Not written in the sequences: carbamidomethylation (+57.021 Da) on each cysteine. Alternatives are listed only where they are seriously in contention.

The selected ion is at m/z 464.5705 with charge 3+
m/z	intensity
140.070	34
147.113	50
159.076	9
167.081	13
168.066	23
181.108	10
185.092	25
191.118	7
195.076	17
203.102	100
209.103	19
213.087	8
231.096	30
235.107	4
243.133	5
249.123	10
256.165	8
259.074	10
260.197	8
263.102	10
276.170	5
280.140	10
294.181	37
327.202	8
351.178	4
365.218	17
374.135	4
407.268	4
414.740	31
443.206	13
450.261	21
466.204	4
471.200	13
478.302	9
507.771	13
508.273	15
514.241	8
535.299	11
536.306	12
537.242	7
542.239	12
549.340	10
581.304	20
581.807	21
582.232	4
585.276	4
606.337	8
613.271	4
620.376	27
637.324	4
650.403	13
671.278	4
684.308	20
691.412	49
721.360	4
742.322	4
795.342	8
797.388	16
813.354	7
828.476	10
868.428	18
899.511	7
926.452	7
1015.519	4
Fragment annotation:
147.113,y1
294.181,y2
365.218,y3
478.302,y4
549.340,y5
620.376,y6
691.412,y7
828.476,y8
414.740,y8++
899.511,y9
450.261,y9++
507.771,y10++
581.304,y11++
231.096,b2
514.241,b10++
276.170,y2-H2O
213.087,b2-H2O
203.102,a2
181.108,int AH-CO
209.103,int AH
235.107,int FD-CO
256.165,int AAL
263.102,int FD
280.140,int AHA
327.202,int AAAL
351.178,int AHAA
471.200,int FDAH
508.273,y10++ M+1
581.807,y11++ M+1
Top candidate: TEFDAHAAALAFK
Confidence in the match: 99%
Elemental formula: C64H94N16O19; Calculated mass: 1390.6881 Da; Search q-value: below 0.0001; Species: Bdellovibrio bacteriovorus

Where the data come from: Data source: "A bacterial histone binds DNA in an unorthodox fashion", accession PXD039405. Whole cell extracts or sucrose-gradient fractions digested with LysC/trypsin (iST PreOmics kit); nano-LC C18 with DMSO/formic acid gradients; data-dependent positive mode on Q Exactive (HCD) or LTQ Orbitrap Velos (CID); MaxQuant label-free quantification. Sample details: organism: Bdellovibrio bacteriovorus; material: cells; extract: whole cell extract; method: Q Exactive, HCD, 120 min gradient. Enzyme used for proteolysis: trypsin. The method of fragmentation was HCD.